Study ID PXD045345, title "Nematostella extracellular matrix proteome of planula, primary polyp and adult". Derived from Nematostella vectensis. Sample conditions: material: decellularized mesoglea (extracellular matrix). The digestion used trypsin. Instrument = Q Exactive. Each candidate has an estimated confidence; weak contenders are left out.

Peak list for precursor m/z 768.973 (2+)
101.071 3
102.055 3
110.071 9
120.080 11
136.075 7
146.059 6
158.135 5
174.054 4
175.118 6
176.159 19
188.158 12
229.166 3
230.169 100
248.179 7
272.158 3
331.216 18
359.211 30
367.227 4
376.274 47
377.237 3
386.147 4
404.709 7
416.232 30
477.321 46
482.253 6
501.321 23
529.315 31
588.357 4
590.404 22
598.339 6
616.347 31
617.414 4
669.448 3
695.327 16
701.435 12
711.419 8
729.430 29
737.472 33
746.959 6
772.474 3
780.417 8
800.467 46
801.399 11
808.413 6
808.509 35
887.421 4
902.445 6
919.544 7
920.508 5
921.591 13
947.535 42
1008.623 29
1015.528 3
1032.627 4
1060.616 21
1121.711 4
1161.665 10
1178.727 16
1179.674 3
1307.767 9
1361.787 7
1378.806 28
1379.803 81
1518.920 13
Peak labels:
m/z 376.274: y(1) +K[+229.1629]
m/z 477.321: y(2) +T
m/z 590.404: y(3) +I
m/z 737.472: y(4) +F
m/z 808.509: y(5) +A
m/z 921.591: y(6) +L
m/z 1008.623: y(7) +S
m/z 1121.711: y(8) +I
m/z 1178.727: y(9) +G
m/z 359.211: b(1) +[+229.1629]-E
m/z 416.232: b(2) +G
m/z 529.315: b(3) +I
m/z 616.347: b(4) +S
m/z 729.430: b(5) +L
m/z 800.467: b(6) +A
m/z 947.535: b(7) +F
m/z 1060.616: b(8) +I
m/z 1161.665: b(9) +T
m/z 598.339: b(4)-H2O
m/z 711.419: b(5)-H2O
m/z 331.216: a(1)
m/z 501.321: a(3)
m/z 701.435: a(5)
m/z 772.474: a(6)
m/z 919.544: a(7)
m/z 1032.627: a(8)
m/z 272.158: int(SLA)
m/z 102.055: immonium E
m/z 120.080: immonium F
m/z 230.169: whole tag
Top hit: [+229.1629]-EGISLAFITK[+229.1629], probability 99%
Chemical formula: C66[13C]8H123N13[15N]2O19 | Explained intensity: 69% | Backbone bonds with an ion: 9 of 9 | Taxon: Nematostella vectensis | Stretches of unproven order: none